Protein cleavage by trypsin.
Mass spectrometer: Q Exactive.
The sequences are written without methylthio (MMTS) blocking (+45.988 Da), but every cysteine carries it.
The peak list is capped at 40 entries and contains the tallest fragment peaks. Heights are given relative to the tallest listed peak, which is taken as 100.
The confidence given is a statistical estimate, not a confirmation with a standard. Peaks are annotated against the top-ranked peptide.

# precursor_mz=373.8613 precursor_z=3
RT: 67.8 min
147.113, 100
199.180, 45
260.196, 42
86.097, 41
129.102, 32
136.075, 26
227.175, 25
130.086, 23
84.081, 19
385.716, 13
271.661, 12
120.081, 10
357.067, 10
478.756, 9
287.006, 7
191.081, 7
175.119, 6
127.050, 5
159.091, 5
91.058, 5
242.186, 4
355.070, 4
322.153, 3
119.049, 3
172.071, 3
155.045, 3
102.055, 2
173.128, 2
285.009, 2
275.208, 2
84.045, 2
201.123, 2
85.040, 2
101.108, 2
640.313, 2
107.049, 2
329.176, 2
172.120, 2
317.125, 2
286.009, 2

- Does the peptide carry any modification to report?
  The answer is no.

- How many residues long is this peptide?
  8 residues long.

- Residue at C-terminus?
  Arginine (R)

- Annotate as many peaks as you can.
  * 175.119 = y1 +R
* 271.661 = y4(2+) +NPR
* 329.176 = y5(2+) +D
* 385.716 = y6(2+) +L
* 478.756 = y7(2+) +W
* 640.313 = y5-NH3
* 322.153 = a2
* 86.097 = immonium L/I
* 136.075 = immonium Y
* 159.091 = immonium W

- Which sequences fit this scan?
  * YWLDNPRR: almost certain

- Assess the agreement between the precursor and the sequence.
  Theoretical m/z = 373.8613, thus error = 0.0 ppm.

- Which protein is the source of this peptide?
  DNA primase small subunit (PRI1, P10363), residues 261 to 268.

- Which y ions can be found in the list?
  y1, y4, y5, y6 and y7.

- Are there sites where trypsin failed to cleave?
  1; cleavage was missed after R7.